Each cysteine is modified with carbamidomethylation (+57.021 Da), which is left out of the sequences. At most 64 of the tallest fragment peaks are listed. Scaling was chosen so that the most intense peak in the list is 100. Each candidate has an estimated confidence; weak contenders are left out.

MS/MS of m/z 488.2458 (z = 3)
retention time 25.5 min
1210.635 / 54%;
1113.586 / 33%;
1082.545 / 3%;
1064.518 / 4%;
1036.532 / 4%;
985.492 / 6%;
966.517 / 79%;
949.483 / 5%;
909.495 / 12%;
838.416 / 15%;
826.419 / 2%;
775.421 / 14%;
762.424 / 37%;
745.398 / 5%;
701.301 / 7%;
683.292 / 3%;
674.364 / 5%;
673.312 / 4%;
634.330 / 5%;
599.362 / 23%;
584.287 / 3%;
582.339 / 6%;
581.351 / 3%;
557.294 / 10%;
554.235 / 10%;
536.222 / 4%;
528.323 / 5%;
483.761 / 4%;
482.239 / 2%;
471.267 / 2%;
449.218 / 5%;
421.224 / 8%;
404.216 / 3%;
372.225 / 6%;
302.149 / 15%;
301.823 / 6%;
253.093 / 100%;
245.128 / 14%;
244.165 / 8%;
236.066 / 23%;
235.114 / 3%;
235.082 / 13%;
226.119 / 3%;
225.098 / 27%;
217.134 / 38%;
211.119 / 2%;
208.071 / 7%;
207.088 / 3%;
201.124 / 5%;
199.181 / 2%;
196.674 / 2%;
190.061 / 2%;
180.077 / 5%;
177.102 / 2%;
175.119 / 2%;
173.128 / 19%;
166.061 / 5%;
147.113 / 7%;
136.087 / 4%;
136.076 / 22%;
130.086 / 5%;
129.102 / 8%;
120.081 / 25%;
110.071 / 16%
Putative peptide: DHPFGFYARPQK (0.99)
Modifications: none
Elemental formula: C69H95N19O17
Monoisotopic mass: 1461.7153 Da
Explained intensity: 78%
Backbone bonds with an ion: 9 of 11
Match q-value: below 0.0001
Protein match: SUMO-conjugating enzyme UBC9 (SMACR_05584, A0A8S8ZFI8)
Residues: 18-29
Order not shown by the fragments: D1-H2, P10-Q11
What each peak is: 110.071 Imm-H, 120.081 Imm-F, 129.102 y1-H2O, 130.086 y1-NH3, 136.076 Imm-Y, 147.113 y1, 217.134 internal PF-CO, 225.098 a2, 226.119 internal PQ, 235.082 b2-H2O, 245.128 internal PF, 253.093 b2, 302.149 internal PFG, 372.225 y3, 404.216 y10 3+, 449.218 internal PFGF, 482.239 precursor-H2O 3+, 483.761 y8 2+, 528.323 y4, 536.222 b5-H2O, 554.235 b5, 557.294 y9 2+, 582.339 y5-NH3, 599.362 y5, 673.312 a6, 683.292 b6-H2O, 701.301 b6, 745.398 y6-NH3, 762.424 y6, 909.495 y7, 949.483 y8-NH3, 966.517 y8, 1113.586 y9, 1210.635 y10

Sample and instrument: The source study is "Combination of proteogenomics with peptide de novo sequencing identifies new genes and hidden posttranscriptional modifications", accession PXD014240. Organism: Sordaria macrospora. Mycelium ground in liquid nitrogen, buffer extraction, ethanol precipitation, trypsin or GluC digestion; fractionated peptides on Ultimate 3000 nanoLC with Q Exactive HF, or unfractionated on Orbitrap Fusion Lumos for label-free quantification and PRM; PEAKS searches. Recorded for this sample: strain: R19027 (wild type); genotype: wild type; genome: PRJNA391581; material: mycelium; time: 7 days; medium: BMM liquid medium; method: trypsin digestion, pH 8. Digestion protease: trypsin.